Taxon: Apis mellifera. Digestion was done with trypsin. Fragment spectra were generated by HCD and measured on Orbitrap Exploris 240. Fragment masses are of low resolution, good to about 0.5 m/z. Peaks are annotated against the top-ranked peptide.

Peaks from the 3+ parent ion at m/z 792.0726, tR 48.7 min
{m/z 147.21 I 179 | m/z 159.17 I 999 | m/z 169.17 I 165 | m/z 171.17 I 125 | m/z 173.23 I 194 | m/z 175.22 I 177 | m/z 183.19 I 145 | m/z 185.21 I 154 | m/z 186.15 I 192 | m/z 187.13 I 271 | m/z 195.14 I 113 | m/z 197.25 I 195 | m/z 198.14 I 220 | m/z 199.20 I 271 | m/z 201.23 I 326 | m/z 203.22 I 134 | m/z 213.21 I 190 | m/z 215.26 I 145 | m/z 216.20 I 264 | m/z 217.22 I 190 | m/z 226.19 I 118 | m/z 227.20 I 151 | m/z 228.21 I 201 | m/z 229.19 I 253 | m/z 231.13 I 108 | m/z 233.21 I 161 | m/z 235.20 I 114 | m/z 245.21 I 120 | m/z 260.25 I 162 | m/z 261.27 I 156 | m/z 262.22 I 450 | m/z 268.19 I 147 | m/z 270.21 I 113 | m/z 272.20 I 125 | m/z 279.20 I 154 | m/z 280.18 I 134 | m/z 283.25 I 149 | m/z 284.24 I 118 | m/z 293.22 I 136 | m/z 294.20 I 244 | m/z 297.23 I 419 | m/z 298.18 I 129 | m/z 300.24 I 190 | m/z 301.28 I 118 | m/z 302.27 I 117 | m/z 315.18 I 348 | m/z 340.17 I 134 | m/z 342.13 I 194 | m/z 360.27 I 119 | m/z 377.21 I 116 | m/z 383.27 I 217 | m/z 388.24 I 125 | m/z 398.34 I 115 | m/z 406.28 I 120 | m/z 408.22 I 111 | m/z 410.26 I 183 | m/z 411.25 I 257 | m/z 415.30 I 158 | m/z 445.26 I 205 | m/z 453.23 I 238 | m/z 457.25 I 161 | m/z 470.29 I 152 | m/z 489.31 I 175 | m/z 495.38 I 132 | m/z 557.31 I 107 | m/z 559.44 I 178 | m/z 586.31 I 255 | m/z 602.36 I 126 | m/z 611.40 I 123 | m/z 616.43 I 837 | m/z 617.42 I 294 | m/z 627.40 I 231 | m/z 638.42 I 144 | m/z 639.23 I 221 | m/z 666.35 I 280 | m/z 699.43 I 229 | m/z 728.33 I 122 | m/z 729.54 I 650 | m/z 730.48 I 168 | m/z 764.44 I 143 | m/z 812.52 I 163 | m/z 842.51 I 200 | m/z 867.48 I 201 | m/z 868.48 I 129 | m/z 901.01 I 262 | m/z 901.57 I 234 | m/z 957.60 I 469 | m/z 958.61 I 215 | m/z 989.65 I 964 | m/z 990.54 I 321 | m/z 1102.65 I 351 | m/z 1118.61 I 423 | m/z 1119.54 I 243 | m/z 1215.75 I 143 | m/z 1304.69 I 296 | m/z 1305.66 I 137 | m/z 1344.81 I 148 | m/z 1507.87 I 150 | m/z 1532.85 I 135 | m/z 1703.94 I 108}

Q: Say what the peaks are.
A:
immonium W 159.17
b9 989.65
y6 616.43
y7 729.54
y9 957.60
b10 1118.61
b9 isotope 990.54
b11 1304.69
y6 isotope 617.42
b6 666.35
b10 isotope 1119.54
b4-17 383.27
y9 isotope 958.61
y4 445.26
y8 or b8-18 842.51
b2 173.23
y1 147.21
y5 559.44
y7 isotope 730.48
y2 260.25
a6 638.42
b11 isotope 1305.66
b13 1532.85
b9^2+ 495.38
y3 388.24

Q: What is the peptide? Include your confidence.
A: ATLNEHPPEEWIDILGNGQLK
Certainty: 99%
Other possibilities: n/a

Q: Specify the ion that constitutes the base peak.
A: m/z 159.17 represents immonium W, namely the immonium ion of tryptophan.

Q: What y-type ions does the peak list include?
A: y1, y2, y3, y4, y5, y6, y7 and y9.

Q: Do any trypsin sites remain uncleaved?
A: Zero.